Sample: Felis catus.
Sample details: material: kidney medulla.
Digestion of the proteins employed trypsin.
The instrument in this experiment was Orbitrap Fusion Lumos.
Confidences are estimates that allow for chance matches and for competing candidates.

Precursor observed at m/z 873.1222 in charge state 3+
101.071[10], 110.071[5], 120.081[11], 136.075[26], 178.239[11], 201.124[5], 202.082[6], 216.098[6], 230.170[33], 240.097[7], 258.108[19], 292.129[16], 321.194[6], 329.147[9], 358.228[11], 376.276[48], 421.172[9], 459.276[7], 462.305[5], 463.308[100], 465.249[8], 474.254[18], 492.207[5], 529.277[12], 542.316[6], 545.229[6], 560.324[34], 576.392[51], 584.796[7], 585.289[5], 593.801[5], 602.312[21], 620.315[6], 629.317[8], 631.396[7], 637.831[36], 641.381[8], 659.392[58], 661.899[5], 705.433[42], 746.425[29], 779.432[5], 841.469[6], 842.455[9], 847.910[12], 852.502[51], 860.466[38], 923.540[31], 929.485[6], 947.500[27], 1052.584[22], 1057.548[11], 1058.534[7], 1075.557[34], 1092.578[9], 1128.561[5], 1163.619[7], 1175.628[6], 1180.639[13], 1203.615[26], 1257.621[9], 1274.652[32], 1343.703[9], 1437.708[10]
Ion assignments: 376.276 is y(1) | 463.308 is y(2) | 576.392 is y(3) | 705.433 is y(4) | 852.502 is y(5) | 923.540 is y(6) | 1052.584 is y(7) | 1180.639 is y(8) | 1343.703 is y(9) | 358.228 is b(1) | 459.276 is b(2) | 560.324 is b(3) | 659.392 is b(4) | 746.425 is b(5) | 860.466 is b(6) | 947.500 is b(7) | 1075.557 is b(8) | 1203.615 is b(9) | 1274.652 is b(10) | 1437.708 is b(11) | 1163.619 is y(8)-NH3 | 542.316 is b(3)-H2O | 641.381 is b(4)-H2O | 842.455 is b(6)-H2O | 929.485 is b(7)-H2O | 1057.548 is b(8)-H2O | 1058.534 is b(8)-NH3 | 1257.621 is b(10)-NH3 | 631.396 is a(4) | 1175.628 is a(9) | 201.124 is TV internal | 202.082 is SN internal | 216.098 is SQ internal | 240.097 is QE-H2O internal | 258.108 is QE internal | 292.129 is YQ internal | 329.147 is QEA internal | 421.172 is YQE internal | 492.207 is AYQE internal | 101.071 is immonium Q | 120.081 is immonium F | 136.075 is immonium Y | 230.170 is tag ion
Sequences that fit:
1. [+229.1629]-QTTVSNSQQAYQEAFEISK[+229.1629] (near certain)
Formula: C108[13C]8H183N27[15N]2O39
Theoretical neutral mass: 2616.3437 Da
Error: +0.4 ppm
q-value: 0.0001
Measured neutral mass: 2616.345 Da